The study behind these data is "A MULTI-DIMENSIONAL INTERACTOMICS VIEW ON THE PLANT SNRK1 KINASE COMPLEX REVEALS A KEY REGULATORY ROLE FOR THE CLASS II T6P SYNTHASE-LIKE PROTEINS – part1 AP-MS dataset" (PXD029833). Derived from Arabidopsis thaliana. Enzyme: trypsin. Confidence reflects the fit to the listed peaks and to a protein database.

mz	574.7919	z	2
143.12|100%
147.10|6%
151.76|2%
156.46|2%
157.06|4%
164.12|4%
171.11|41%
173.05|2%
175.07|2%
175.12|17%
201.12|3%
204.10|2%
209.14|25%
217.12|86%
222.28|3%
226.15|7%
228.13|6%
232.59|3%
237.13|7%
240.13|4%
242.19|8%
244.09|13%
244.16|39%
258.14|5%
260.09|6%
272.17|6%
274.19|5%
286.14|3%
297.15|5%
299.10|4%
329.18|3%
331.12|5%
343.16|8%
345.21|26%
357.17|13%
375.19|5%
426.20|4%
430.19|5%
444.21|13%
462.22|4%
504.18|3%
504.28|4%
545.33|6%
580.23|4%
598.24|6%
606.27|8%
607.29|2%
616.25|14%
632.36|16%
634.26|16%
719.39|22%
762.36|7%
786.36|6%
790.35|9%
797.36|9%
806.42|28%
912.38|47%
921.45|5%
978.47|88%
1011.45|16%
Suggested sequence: GLGDSSSSLKPT
Match probability: 0.99
Mods: none
Elemental formula: C47H81N13O20
Calculated mass: 1147.5721 Da
Precursor error: -2.5 ppm
Explained intensity: 59%
Backbone bonds with an ion: 8 of 11
Residues the ladder does not order: G1-L2, S8-L9, P11-T12
Assigned peaks: 143.12 [a2], 978.47 [y10], 217.12 [y2], 171.11 [b2], 806.42 [y8], 345.21 [y3], 719.39 [y7], 632.36 [y6], 242.19 [internal-LK], 343.16 [b4], 226.15 [internal-KP], 228.13 [b3], 786.36 [b9-H2O], 545.33 [y5], 260.09 [internal-GDS], 921.45 [y9], 430.19 [b5], 375.19 [internal-SSSL], 157.06 [internal-SS-H2O], 201.12 [internal-SL], 286.14 [internal-LGD], 175.07 [internal-SS], 173.05 [internal-GD]